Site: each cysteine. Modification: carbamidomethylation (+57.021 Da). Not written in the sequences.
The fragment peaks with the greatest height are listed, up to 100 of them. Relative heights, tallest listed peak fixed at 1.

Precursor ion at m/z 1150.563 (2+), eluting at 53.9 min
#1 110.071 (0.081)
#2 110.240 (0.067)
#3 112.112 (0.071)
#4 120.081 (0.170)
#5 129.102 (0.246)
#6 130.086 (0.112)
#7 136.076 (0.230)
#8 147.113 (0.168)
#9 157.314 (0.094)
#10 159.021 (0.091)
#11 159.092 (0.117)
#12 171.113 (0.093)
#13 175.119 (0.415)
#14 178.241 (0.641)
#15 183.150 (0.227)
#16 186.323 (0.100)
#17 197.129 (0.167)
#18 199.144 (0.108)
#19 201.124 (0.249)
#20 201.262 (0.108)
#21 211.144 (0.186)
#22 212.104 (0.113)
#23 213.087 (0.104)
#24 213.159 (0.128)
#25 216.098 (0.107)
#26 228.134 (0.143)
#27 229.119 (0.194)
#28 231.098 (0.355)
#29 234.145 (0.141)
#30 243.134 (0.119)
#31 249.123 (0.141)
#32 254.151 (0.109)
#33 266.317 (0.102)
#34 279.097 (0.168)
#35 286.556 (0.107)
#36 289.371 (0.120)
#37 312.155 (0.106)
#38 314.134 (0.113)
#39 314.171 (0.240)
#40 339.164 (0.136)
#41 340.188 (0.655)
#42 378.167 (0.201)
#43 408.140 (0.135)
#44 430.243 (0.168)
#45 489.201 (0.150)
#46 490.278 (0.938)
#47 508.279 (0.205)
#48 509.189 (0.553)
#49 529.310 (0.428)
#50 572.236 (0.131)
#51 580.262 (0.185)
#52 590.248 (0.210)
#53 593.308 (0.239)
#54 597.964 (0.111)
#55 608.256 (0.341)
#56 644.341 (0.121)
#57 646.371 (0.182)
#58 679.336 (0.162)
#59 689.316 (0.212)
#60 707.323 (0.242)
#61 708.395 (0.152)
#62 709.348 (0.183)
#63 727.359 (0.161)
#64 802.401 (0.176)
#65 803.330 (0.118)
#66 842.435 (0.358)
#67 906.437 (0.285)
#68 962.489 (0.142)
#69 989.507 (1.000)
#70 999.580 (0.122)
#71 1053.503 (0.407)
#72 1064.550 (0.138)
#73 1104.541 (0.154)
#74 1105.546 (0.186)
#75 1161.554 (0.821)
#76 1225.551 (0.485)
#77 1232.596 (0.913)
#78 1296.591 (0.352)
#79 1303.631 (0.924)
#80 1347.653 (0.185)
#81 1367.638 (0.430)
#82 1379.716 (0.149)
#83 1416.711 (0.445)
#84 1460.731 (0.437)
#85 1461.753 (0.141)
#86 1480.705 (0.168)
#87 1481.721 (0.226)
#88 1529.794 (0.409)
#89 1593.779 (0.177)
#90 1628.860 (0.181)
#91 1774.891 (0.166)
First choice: TEYDVVILAAGDFPTDVTAM[+15.9949]R
How sure: 99%
Other contenders: none close
Modified residues: oxidation on M20
Chemical formula: C101H158N24O35S
Calculated monoisotopic mass: 2299.1042 Da
Share of listed intensity explained: 55%
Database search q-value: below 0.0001
Identified fragments:
y1 175.119
y5 593.308
y8 906.437
y9 1053.503
y11 1225.551
y12 1296.591
y13 1367.638
y14 1480.705
y15 1593.779
b2 231.098
b4 509.189
b5 608.256
b6 707.323
y4-64 430.243
y5-64 529.310
y8-64 842.435
y9-64 989.507
y11-64 1161.554
y12-64 1232.596
y13-64 1303.631
y14-64 1416.711
y15-64 1529.794
y16-64 1628.860
y17-17 1774.891
b2-18 213.087
b5-18 590.248
b6-18 689.316
b7-18 802.401
a5 580.262
PTD internal 314.134
DVV internal 314.171
YDV internal 378.167
EYD internal 408.140
immonium F 120.081
immonium Y 136.076

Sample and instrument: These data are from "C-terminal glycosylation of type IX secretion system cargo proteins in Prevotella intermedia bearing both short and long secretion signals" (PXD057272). Biological source: Prevotella intermedia ATCC 25611 = DSM 20706. Experimental condition: strain: ATCC 25611; medium: brain-heart infusion and tryptic soy broth with hemin, vitamin K and cysteine; time: 24 h growth. Protease: trypsin. Spectra were acquired on Orbitrap Fusion Lumos.